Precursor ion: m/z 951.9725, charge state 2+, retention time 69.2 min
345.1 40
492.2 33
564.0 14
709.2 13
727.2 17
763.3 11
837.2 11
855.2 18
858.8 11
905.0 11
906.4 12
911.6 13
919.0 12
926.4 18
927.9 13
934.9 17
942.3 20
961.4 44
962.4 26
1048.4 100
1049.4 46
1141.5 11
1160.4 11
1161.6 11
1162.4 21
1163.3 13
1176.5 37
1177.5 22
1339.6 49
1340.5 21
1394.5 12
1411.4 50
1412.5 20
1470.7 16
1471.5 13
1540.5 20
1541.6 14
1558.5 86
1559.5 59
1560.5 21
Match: STMLMYQSPTTGLFPTK, 99%
Modifications: none
Formula: C85H135N19O26S2
Precursor mass error: +2.0 ppm
Backbone bonds with an ion: 8 of 16
Order not fixed by the main ion series: S1-L4, P9-T10, T11-L13, P15-K17
Fragment matches:
* 345.1 = y3
* 492.2 = y4
* 564.0 = b5
* 709.2 = b6-H2O
* 727.2 = b6
* 763.3 = y7
* 837.2 = b7-H2O
* 855.2 = b7
* 942.3 = b8
* 961.4 = y9
* 962.4 = y9+i
* 1048.4 = y10
* 1049.4 = y10+i
* 1176.5 = y11
* 1177.5 = y11+i
* 1339.6 = y12
* 1340.5 = y12+i
* 1394.5 = b13-NH3
* 1411.4 = b13
* 1412.5 = b13+i
* 1470.7 = y13
* 1471.5 = y13+i
* 1558.5 = b14
* 1559.5 = b14+i

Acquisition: The peptides result from digestion with trypsin. These are CID spectra. The fragment scans are low resolution (about ±0.5 m/z).